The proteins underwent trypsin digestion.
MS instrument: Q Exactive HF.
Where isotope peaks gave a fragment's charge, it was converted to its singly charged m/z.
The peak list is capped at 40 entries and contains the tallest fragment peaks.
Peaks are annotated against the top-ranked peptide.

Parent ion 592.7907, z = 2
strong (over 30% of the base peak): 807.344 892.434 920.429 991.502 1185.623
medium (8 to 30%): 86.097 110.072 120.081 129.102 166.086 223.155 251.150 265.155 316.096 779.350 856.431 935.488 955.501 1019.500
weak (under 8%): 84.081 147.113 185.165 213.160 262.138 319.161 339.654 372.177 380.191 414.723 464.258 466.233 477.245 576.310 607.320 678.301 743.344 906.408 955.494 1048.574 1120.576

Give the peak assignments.
y1 166.09, y2 265.16, b3 316.10, b6 678.30, b6++ 339.65, b7 807.34, b8 920.43, b9 1019.50, b4-CH4SO 380.19, b5-CH4SO 477.25, b7-CH4SO 743.34, b8-CH4SO 856.43, b9-CH4SO 955.50, a7 779.35, a8 892.43, a9 991.50, int(LV-CO) 185.17, int(LV) 213.16, int(PHELV) 576.31, imm K-NH3 84.08, imm L/I 86.10, imm H 110.07, imm F 120.08

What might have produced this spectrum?
[-17.0265]-QGM[+15.9949]KPHELVF
How sure: 98%

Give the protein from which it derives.
Large ribosomal subunit protein eL6z (RPL6A, Q9FZ76), residues 224 to 233; number of other genes with the same peptide: 10.

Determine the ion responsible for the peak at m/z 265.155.
The signal at m/z 265.155 is annotated y2: the last 2 residues (VF), charge 1+.

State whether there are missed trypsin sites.
Zero missed sites.